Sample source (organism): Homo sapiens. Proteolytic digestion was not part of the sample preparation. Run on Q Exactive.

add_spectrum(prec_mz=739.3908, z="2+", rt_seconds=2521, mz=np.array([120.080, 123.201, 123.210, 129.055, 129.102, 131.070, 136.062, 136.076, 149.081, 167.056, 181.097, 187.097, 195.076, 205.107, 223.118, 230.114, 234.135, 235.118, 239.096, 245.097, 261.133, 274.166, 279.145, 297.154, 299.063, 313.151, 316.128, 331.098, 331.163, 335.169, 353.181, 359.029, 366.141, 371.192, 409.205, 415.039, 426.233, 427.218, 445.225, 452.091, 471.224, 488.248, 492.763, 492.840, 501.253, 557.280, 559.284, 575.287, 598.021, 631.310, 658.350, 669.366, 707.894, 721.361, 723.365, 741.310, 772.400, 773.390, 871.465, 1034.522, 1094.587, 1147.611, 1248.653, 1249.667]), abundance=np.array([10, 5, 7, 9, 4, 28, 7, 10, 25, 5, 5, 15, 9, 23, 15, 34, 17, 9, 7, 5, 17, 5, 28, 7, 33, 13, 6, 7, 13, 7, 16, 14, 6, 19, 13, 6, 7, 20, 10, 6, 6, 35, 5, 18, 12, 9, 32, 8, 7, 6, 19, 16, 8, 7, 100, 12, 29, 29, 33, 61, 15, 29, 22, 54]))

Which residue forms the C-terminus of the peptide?
Threonine, symbol T.

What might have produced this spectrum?
TQTLYVNVAPRDT (near certain)

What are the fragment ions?
1034.522  y9+
488.248  y4+
230.114  b2+
871.465  y8+
559.284  y5+
1147.611  y10+
772.400  y7+
1248.653  y11+
427.218  b4-NH3+
658.350  y6+
331.163  b3+
313.151  b3-H2O+
136.076  immonium Y
426.233  b4-H2O+
471.224  y4-NH3+

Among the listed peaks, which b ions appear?
b2 and b3.

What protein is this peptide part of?
Vascular cell adhesion protein 1 (VCAM1, P19320), residues 502 to 514.

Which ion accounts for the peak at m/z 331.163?
The peak at m/z 331.163 comes from b3+, that is, the first 3 residues (TQT), charge 1+.